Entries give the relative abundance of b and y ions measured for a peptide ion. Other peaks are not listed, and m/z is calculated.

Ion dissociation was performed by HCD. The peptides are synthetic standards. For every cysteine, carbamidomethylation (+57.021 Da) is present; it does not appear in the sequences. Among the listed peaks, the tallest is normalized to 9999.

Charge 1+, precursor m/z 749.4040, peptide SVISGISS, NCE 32
563.304, 1285 = y6
557.329, 2285 = b6
450.219, 1428 = y5
444.245, 7856 = b5
387.224, 2715 = b4
300.192, 6430 = b3
193.082, 5712 = y2
187.108, 9999 = b2

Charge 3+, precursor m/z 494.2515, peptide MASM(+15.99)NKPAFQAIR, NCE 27
1044.595, 400 = y9
930.552, 300 = y8
847.380, 100 = b8
802.457, 6298 = y7
705.404, 700 = y6
675.353, 8197 = y12(2+)
639.835, 9999 = y11(2+)
634.367, 1400 = y5
596.319, 1500 = y10(2+)
551.195, 100 = b5
522.801, 1100 = y9(2+)
487.299, 1400 = y4
465.780, 500 = y8(2+)
401.732, 1000 = y7(2+)
359.240, 1100 = y3
317.687, 300 = y5(2+)
290.117, 200 = b3
288.203, 300 = y2
203.085, 2099 = b2
175.119, 600 = y1